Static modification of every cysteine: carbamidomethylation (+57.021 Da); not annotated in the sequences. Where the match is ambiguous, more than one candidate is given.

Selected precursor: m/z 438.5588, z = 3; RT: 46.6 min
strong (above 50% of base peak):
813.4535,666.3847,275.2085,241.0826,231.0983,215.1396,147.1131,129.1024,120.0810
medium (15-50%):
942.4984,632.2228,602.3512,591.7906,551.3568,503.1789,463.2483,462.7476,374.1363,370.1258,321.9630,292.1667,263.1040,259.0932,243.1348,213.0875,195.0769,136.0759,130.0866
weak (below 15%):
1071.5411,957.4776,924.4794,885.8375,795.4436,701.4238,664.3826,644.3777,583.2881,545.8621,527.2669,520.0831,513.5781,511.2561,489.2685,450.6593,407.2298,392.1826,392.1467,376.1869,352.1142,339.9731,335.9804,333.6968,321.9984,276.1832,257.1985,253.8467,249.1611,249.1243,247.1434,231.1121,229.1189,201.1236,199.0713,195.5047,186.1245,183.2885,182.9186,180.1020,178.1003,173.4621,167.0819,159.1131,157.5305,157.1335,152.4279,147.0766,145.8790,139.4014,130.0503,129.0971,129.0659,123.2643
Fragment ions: y1 147.1131, y2 275.2085, y4 551.3568, y4²⁺ 276.1832, y5 666.3847, y5²⁺ 333.6968, y6 813.4535, y6²⁺ 407.2298, y7 942.4984, y8 1071.5411, b2 243.1348, y1-H2O 129.1024, y1-NH3 130.0866, y2-H2O 257.1985, y6-H2O 795.4436, y7-H2O 924.4794, y7-H2O²⁺ 462.7476, y8-H2O²⁺ 527.2669, y9-H2O²⁺ 591.7906, a2 215.1396, int DL-CO 201.1236, int DL 229.1189, int EE-CO 231.0983, int EE-H2O 241.0826, int EE 259.0932, int FD 263.1040, int YK 292.1667, int EFD-H2O 374.1363, int FDL 376.1869, int EFD 392.1467, int DLY 392.1826, immonium F 120.0810, immonium Y 136.0759, y7-H2O²⁺+i 463.2483
Peptide: IEEEFDLYKK (very strong)
PTMs: none; Elemental formula: C61H92N12O20; Calculated monoisotopic mass: 1312.6551 Da; Precursor mass error: -0.4 ppm; Bond coverage: 7 of 9; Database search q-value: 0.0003; Taxon: Plasmodium berghei; Stretches of unproven order: I1-E2, L7-Y8

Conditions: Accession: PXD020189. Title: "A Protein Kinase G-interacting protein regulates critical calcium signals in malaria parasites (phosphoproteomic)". The sample is from Plasmodium berghei ANKA. enzyme=trypsin. Tandem mass spectra were obtained on Orbitrap Fusion Lumos.